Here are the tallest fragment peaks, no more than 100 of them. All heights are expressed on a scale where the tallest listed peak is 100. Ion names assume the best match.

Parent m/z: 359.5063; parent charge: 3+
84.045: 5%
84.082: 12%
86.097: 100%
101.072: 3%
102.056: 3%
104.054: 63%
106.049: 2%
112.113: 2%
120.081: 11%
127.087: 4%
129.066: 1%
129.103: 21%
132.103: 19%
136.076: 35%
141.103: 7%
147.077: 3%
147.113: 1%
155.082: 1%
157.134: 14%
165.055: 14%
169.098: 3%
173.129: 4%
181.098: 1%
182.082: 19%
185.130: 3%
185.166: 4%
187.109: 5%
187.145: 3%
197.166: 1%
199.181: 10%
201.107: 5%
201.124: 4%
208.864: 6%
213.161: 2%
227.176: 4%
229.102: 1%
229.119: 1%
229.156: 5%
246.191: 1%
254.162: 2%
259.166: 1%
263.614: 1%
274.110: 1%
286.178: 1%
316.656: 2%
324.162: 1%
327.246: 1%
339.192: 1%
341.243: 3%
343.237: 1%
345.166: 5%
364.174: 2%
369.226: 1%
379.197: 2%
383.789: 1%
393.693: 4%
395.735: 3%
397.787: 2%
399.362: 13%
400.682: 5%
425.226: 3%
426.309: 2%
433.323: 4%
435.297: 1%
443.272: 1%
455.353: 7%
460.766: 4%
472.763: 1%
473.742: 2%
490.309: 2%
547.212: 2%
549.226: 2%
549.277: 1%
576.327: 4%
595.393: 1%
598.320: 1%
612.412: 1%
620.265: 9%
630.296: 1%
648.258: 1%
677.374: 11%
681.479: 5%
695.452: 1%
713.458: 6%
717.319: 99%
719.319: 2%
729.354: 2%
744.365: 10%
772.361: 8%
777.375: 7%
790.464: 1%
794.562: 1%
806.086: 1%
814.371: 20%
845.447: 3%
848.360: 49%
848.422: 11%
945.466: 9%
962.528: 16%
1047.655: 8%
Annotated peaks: 132.103 y1 +L | 229.156 y2 +P | 286.178 y3 +G | 777.375 y8 | 848.422 y9 +A | 945.466 y10 +P | 229.102 b2 +MP | 848.360 b9 | 201.107 a2 | 86.097 immonium L/I | 104.054 immonium M | 120.081 immonium F
Rank 1: MPASAADFGPL
Reliability: tentative, 60%
Neutral mass: 1075.497 Da

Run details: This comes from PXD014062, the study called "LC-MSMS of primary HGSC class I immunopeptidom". The sample was sourced from Homo sapiens. Experimental condition: material: ovarian tumor tissue; clinical group: high-grade serous ovarian carcinoma; extract: MHC class I immunoprecipitated peptides (W6/32). Data were acquired on peptides that had not been treated with a protease. Tandem mass spectra were obtained on Q Exactive HF.